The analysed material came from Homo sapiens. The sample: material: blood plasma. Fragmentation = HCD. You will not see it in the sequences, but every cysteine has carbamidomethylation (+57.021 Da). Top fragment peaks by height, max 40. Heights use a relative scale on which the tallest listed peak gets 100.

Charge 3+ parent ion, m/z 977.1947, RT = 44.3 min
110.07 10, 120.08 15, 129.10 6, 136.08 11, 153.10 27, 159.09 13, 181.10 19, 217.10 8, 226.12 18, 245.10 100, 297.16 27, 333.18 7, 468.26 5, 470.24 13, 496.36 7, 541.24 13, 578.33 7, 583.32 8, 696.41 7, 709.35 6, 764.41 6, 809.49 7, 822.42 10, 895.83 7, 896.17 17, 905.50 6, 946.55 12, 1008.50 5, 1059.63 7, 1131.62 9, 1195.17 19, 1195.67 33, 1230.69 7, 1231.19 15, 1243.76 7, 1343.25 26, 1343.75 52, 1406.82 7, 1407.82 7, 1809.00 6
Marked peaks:
| m/z | ion |
|---|---|
| 333.18 | y3 |
| 470.24 | y4 |
| 583.32 | y5 |
| 696.41 | y6 |
| 809.49 | y7 |
| 946.55 | y8 |
| 1059.63 | y9 |
| 1243.76 | y11 |
| 1406.82 | y12 |
| 1809.00 | y16 |
| 1195.17 | y21++ |
| 1343.25 | y24++ |
| 895.83 | y24+++ |
| 245.10 | b2 |
| 541.24 | b5 |
| 822.42 | b8 |
| 1008.50 | b9 |
| 129.10 | y1-H2O |
| 181.10 | b2-CH4SO |
| 217.10 | a2 |
| 226.12 | internal PQ |
| 297.16 | internal PQA |
| 468.26 | internal PALW |
| 578.33 | internal PQAPAL |
| 110.07 | Imm-H |
| 136.08 | Imm-Y |
| 159.09 | Imm-W |
| 896.17 | y24+++ M+1 |
| 1195.67 | y21++ M+1 |
| 1343.75 | y24++ M+1 |
| 1407.82 | y12 M+1 |
Candidate sequences:
#1 PM(ox)PQAPALWIETTAYALLHLLLHEGK: 99%
Neutral mass: 2928.562 Da | Residues the ladder does not order: P1-M2, P3-A5, P6-L8, E11-A14, A16-L17, E24-K26